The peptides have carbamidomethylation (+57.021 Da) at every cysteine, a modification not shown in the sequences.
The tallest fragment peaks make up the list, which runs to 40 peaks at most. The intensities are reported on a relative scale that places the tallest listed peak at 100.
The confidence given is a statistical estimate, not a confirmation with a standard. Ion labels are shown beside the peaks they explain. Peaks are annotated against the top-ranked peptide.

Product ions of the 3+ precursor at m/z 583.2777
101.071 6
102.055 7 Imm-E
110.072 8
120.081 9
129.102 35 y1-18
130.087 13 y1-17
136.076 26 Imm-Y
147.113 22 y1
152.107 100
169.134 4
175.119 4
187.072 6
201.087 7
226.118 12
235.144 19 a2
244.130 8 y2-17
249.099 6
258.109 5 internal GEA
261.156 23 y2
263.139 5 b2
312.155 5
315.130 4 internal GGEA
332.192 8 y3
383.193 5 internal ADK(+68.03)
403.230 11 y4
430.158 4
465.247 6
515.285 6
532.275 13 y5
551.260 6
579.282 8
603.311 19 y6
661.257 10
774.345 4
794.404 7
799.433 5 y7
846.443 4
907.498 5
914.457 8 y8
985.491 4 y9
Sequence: VYGGEADAADK(+68.03)AEAANK
Probability correct: 0.99
Precursor mass error: +3.0 ppm | Bond coverage: 10 of 16 | Protein's organism: Escherichia coli | Neutral mass: 1746.811 Da

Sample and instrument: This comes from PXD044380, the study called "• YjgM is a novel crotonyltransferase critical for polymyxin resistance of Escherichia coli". This one is from Escherichia coli. Experimental condition: material: whole-cell protein; genotype: wild type; extract: crotonyl-lysine peptide enrichment. The peptides come from proteins digested with trypsin. Fragmentation was carried out by HCD, with Q Exactive as the instrument.